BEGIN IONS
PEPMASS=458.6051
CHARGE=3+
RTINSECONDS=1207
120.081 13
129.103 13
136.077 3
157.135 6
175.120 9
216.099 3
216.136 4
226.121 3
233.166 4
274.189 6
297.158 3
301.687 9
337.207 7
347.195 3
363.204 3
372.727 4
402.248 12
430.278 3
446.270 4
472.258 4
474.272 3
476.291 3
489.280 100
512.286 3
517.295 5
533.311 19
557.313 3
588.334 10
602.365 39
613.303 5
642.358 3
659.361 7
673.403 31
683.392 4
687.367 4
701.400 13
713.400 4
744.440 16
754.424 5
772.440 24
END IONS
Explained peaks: y1+ +R 175.120, y2+ +V 274.189, y3+ +Q 402.248, y4+ +S 489.280, y5+ +I 602.365, y5++ 301.687, y6+ +A 673.403, y6++ 337.207, y7+ +A 744.440, y7++ 372.727, b2+ +SK 216.136, b3+ +F 363.204, b4+ +I 476.291, b5+ +G 533.311, b7+ +PA 701.400, b8+ +A 772.440, y4-NH3+ 472.258, b7-H2O+ 683.392, b8-H2O+ 754.424, internal SQ 216.099, internal GPA 226.121, internal GPAA 297.158, imm. F 120.081
What it could be:
1. SKFIGPAAISQVR (near certain)
Mods: none
Intensity explained: 80%
Cleavages seen: 11 of 12
Protein match: succinate dehydrogenase (DEACI_2531, A0A8S0WZ93)
Location: 172-184
Precursor neutral mass: 1372.793 Da

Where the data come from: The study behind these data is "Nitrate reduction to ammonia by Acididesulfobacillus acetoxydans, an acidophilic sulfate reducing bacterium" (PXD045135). organism=Acididesulfobacillus acetoxydans. Cleaved with trypsin. The fragmentation method was HCD, and the measurements were made on Orbitrap Exploris 480.